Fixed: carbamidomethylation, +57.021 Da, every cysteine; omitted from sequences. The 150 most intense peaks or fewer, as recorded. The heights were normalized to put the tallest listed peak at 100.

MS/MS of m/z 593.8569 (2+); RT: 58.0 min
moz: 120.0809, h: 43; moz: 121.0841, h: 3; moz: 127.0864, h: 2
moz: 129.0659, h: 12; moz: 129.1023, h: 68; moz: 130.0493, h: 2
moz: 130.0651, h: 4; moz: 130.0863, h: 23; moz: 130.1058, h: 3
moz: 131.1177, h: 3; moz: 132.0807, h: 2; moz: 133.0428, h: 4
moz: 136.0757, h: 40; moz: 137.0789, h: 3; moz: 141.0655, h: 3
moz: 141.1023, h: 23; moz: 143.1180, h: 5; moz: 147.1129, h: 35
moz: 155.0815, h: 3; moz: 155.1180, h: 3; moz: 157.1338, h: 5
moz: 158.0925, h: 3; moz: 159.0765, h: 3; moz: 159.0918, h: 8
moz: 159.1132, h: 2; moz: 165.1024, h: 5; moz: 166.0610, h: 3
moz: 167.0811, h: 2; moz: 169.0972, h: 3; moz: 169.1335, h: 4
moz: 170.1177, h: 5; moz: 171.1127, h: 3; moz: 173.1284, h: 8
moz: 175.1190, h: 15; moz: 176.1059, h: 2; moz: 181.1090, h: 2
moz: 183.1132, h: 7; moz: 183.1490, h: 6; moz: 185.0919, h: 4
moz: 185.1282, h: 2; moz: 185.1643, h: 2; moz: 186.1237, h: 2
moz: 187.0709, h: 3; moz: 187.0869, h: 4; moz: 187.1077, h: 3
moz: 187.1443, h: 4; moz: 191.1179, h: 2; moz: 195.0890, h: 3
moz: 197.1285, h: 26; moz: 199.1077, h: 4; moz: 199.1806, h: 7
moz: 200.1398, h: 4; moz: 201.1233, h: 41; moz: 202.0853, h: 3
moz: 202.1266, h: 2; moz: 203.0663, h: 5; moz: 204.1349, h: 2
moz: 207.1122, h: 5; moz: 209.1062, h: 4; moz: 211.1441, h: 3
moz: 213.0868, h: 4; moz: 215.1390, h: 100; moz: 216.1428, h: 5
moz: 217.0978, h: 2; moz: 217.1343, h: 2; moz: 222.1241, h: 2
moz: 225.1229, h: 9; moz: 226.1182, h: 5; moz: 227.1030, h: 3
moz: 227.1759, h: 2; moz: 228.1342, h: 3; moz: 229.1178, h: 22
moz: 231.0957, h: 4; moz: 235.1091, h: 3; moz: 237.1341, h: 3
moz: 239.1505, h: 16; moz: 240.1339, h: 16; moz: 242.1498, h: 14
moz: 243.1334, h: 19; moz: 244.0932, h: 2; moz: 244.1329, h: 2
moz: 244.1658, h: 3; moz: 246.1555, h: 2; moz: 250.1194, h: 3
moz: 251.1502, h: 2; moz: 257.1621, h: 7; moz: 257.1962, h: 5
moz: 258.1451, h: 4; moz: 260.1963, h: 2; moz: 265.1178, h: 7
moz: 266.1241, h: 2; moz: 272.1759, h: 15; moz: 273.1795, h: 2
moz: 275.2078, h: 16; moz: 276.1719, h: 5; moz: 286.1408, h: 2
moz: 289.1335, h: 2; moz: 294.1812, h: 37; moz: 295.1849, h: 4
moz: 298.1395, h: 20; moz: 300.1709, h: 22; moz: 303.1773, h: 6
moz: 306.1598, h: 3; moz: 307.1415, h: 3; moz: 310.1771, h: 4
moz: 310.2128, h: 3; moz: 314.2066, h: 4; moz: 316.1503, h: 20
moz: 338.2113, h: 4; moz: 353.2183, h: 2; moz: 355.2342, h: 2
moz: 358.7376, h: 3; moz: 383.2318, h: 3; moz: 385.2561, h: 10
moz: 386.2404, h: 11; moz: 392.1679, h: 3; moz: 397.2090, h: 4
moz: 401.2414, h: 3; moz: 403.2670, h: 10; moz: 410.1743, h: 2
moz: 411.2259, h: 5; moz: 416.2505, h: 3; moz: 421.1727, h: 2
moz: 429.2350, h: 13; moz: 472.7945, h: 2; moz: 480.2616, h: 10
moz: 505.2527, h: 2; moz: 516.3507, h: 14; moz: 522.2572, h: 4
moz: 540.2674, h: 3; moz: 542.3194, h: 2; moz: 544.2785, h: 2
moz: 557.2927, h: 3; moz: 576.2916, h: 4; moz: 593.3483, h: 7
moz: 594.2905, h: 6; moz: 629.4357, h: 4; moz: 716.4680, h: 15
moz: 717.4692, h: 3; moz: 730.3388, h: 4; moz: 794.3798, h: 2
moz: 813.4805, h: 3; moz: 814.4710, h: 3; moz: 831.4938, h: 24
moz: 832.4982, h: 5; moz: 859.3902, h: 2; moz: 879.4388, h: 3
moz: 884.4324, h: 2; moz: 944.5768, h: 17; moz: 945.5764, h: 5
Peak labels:
147.1129 y1 +K
275.2078 y2 +K
403.2670 y3 +Q
516.3507 y4 +L
629.4357 y5 +L
716.4680 y6 +S
358.7376 y6^2
831.4938 y7 +D
416.2505 y7^2
944.5768 y8 +I
472.7945 y8^2
243.1334 b2 +EI
129.1023 y1-H2O
130.0863 y1-NH3
257.1962 y2-H2O
385.2561 y3-H2O
386.2404 y3-NH3
813.4805 y7-H2O
814.4710 y7-NH3
225.1229 b2-H2O
338.2113 b3-H2O
540.2674 b5-H2O
215.1390 a2
298.1395 internal IDS-H2O
314.2066 internal SLL
316.1503 internal IDS
355.2342 internal LLQ
429.2350 internal IIDS
216.1428 a2 iso1
717.4692 y6 iso1
832.4982 y7 iso1
945.5764 y8 iso1
Proposed sequence: EIIDSLLQKK (almost certain, 99%)
Modifications: none | Molecular formula: C53H95N13O17 | Monoisotopic mass: 1185.6969 Da | Intensity explained: 41% | Bonds covered: 8 of 9 | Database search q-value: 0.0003 | Source protein: DNA helicase RecQ (recQ, Q73QW7) | Position in protein: 36-45 | Observed mass: 1185.699 Da

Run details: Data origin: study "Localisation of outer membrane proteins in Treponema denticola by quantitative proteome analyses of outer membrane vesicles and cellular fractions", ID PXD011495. The sample analysed here came from Treponema denticola ATCC 35405. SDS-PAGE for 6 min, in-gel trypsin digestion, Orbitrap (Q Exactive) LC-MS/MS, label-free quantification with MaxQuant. The sample: strain: ATCC 35405. Protease for the digest: trypsin. The mass spectrometer was Q Exactive.